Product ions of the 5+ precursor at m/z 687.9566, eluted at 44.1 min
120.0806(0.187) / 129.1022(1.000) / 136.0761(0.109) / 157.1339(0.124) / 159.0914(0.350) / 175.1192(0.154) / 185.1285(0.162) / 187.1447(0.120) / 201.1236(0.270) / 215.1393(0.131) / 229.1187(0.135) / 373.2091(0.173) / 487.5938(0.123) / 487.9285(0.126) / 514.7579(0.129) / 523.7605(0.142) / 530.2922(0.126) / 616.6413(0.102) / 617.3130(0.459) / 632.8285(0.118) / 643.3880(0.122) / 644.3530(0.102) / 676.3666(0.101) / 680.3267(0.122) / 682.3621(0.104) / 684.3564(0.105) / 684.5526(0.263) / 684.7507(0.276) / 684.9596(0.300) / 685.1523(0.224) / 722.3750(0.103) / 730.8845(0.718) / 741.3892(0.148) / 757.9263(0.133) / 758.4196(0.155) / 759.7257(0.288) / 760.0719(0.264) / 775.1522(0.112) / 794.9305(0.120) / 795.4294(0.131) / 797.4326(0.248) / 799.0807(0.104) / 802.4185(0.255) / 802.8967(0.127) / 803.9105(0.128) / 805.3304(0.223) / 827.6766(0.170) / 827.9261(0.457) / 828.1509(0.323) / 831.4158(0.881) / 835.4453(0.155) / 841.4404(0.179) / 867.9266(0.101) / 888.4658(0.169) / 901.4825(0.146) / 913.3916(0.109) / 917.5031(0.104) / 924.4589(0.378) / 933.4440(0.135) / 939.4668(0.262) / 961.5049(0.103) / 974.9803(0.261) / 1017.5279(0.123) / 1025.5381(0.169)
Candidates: {"KPDYDADKLIEVSEMLKPVYEGLGKFASHR": 0.90}
Modifications: none
Share of listed intensity explained: 40%
Cleavages seen: 13 of 29
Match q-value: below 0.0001
Source protein: Methylmalonyl-CoA carboxytransferase (Amuc_2034, B2UP73)
Residues: 255-284
Species: Akkermansia muciniphila
Neutral mass: 3434.747 Da
Stretches of unproven order: K1-D7, E11-M15, Y20-L23, F26-H29
Fragment ions:
mz,ion
120.08,imm. F
136.08,imm. Y
175.12,y1+
373.21,y6++
487.59,y13+++
487.93,y13+++ iso1
514.76,b9-H2O++
523.76,b9++
530.29,y14+++
616.64,b16+++
617.31,y5+
632.83,y11++
682.36,y12++
684.36,precursor-H2O^5
684.55,precursor-NH3^5
684.75,precursor-NH3^5 iso1
722.38,y13-NH3++
730.88,y13++
759.73,y20+++
794.93,y14++
795.43,y14++ iso1
797.43,y21+++
802.42,y7+
805.33,b7+
867.93,b15++
924.46,b16++
933.44,b8+

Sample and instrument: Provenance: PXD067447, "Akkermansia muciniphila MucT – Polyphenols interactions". The biological material was derived from Akkermansia muciniphila ATCC BAA-835. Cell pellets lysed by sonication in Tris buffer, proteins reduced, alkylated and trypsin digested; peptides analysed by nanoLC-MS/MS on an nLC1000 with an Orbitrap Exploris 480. Sample conditions: strain: MucT (ATCC BAA-835); material: cells; medium: basal medium; treatment: vehicle control; time: 12 h. The digestion used trypsin. Instrument: Orbitrap Exploris 480 (fragmentation by HCD).